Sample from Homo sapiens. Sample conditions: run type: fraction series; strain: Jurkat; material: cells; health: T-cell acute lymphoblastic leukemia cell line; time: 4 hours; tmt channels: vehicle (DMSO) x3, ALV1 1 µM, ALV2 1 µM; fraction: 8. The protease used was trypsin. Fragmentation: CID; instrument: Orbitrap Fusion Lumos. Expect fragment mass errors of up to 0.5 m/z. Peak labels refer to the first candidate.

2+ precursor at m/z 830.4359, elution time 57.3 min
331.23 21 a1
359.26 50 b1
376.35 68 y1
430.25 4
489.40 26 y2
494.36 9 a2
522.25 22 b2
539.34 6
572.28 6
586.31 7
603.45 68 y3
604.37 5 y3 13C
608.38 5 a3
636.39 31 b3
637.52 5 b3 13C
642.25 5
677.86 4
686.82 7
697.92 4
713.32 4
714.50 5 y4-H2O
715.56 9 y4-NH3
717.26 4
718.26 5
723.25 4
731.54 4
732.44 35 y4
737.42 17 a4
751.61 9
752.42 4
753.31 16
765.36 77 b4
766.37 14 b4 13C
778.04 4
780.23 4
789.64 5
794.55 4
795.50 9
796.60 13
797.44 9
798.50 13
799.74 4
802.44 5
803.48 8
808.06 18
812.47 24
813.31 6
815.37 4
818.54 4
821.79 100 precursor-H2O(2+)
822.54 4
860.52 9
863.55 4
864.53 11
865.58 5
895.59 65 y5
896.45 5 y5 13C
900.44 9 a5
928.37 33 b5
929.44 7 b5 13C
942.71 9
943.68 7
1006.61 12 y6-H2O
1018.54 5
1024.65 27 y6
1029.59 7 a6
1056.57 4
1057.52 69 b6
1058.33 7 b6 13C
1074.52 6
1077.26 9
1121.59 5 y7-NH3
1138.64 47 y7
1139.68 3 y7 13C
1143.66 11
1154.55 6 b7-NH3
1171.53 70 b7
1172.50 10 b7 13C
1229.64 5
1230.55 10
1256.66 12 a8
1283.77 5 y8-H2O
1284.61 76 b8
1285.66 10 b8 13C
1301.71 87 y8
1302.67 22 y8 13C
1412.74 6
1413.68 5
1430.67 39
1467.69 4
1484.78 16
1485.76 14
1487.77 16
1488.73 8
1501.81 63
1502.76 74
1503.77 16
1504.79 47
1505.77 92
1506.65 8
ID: [TMT6plex]-EYNEYENIK[TMT6plex]
Probability: 0.99
Chemical formula: C69[13C]8H116N14[15N]2O24
Cleavages seen: 8 of 8
Protein: Zinc finger protein Aiolos (IKZF3, Q9UKT9)
Residues: 92-100
Neutral mass: 1658.857 Da